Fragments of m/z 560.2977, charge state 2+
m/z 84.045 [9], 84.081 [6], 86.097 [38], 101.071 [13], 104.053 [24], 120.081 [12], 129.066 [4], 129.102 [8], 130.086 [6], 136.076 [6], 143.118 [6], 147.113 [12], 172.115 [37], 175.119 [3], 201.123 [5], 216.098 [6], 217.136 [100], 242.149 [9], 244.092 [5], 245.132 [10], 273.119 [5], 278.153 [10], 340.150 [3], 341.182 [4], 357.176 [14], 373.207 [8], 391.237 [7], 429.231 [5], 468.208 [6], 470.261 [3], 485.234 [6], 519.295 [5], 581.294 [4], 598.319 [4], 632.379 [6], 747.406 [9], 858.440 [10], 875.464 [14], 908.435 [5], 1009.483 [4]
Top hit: MIQDIQIMK
Reliability: 99%
PTMs: none; Formula: C48H86N12O14S2; Error: -1.7 ppm; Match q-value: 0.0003; Neutral mass: 1118.581 Da; Order not shown by the fragments: M1-I2
Matched peaks: immonium Q-17 (84.045), immonium K-17 (84.081), immonium L/I (86.097), immonium Q (101.071), immonium M (104.053), y(1)-18 (129.102), y(1)-17 (130.086), y(1) (147.113), int QD-28 (216.098), a(2) (217.136), int IQ (242.149), int QD (244.092), b(2) (245.132), y(2) (278.153), int IQD (357.176), y(3) (391.237), y(7)-18(2+) (429.231), int IQDI (470.261), int QDIQ (485.234), y(4) (519.295), y(5) (632.379), y(6) (747.406), y(7)-17 (858.440), y(7) (875.464)

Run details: The biological material was derived from Segatella baroniae B14. Conditions of this sample: strain: B14; material: cells; medium: M2-B. The digesting enzyme was trypsin. Tandem mass spectra were obtained on Q Exactive HF by means of HCD fragmentation.